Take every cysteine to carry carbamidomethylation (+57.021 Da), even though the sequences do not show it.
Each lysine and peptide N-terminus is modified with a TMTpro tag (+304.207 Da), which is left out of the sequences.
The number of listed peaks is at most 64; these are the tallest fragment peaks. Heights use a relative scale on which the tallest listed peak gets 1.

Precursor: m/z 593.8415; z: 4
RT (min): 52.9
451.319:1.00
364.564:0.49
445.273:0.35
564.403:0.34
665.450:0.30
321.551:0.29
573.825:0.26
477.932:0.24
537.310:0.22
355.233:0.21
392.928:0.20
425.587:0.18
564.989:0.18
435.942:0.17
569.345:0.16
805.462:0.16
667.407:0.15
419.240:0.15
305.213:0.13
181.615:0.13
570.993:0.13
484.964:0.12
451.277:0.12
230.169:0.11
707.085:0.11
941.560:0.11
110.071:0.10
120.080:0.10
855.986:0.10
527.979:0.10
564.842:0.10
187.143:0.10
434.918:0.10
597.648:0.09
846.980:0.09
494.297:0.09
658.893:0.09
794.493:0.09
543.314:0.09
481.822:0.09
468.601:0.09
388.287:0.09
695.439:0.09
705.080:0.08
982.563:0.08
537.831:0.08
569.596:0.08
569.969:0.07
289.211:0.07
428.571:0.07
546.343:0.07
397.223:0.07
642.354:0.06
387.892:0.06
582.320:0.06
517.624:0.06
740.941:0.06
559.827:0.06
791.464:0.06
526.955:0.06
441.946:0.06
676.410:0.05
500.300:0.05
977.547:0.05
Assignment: RKS(ph)ELEFETLK [0.99]
Mods: phosphorylation on S3
Molecular formula: C85[13C]21H178N19[15N]6O32P
Theoretical neutral mass: 2371.3334 Da
Precursor mass error: +1.5 ppm
Matched intensity: 39%
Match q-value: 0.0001
Protein match: WD repeat-containing protein 44 (WDR44, Q5JSH3)
Location: 260-270
Order not fixed by the main ion series: R1-E4
Annotation: 120.080 immonium F | 305.213 whole tag | 397.223 b4+++ | 434.918 b5+++ | 451.319 y1 | 477.932 b6+++ | 481.822 b3-H3PO4++ | 526.955 b7+++ | 546.343 b4-H3PO4++ | 564.403 y2 | 569.345 prec-H3PO4++++ | 569.596 prec-H3PO4++++ iso1 | 569.969 b8+++ | 665.450 y3 | 667.407 b6-H3PO4++ | 740.941 b7-H3PO4++ | 794.493 y4 | 805.462 b8-H3PO4++ | 855.986 b9-H3PO4++ | 941.560 y5

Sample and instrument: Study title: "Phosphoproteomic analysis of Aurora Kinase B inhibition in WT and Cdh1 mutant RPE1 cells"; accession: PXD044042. Derived from Homo sapiens. Protein digestion was performed with trypsin. The instrument in this experiment was Orbitrap Eclipse; ions were fragmented by HCD.